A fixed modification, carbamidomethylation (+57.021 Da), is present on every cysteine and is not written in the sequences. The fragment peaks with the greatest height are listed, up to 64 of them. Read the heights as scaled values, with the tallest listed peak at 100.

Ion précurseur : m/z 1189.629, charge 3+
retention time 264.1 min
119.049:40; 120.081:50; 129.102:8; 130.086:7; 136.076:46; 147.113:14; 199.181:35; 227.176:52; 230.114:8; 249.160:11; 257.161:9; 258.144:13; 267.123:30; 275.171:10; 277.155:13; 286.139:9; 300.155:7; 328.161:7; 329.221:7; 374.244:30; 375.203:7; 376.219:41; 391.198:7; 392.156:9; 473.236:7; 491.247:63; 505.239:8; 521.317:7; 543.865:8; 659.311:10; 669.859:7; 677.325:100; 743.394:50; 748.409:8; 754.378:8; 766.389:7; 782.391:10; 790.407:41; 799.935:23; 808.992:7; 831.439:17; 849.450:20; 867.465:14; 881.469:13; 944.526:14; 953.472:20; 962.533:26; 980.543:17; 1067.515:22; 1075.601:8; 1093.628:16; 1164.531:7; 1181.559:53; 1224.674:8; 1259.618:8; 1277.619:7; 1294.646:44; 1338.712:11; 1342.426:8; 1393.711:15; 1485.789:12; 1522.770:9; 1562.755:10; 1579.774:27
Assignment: IIFFGSTTILMNFLYLLGEVLNNYIWDTQK (confident)
Formula: C171H256N36O45S; Source protein: Androgen-induced gene 1 protein (AIG1, Q9NVV5); Location: 197-226; Precursor neutral mass: 3565.865 Da; Residues the ladder does not order: G5-T8, L14-L17, G18-E19
Assignments: y5 = 677.325; y4 = 491.247; y9 = 1181.559; b2 = 227.176; imm. F = 120.081; imm. Y = 136.076; y10 = 1294.646; y3 = 376.219; y6 = 790.407; a2 = 199.181; b3 = 374.244; y13 = 1579.774; b9-H2O = 962.533; y8 = 1067.515; y7 = 953.472; b8-H2O = 849.450; b9 = 980.543; b10 = 1093.628; y11 = 1393.711; b8 = 867.465; y1 = 147.113; y2-NH3 = 258.144; internal-LY = 277.155; b13 = 1485.789; b12 = 1338.712; internal-LY-CO = 249.160; y5-H2O = 659.311; y2 = 275.171; y13-NH3 = 1562.755; internal-NNY = 392.156; y2-H2O = 257.161; internal-GEV = 286.139; y1-H2O = 129.102; b11 = 1224.674; internal-LNNY = 505.239; internal-TQ = 230.114; b7-H2O = 748.409; internal-NFL = 375.203; internal-LGE = 300.155; b4 = 521.317; y1-NH3 = 130.086; y4-H2O = 473.236; internal-NYI = 391.198; y10-NH3 = 1277.619; y9-NH3 = 1164.531

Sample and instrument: This one is from Homo sapiens. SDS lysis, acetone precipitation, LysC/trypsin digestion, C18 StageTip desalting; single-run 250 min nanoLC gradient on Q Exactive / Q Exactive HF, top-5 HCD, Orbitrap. Experimental condition: material: cell line; strain: SNU119. Proteolysis: trypsin. The method of fragmentation was HCD.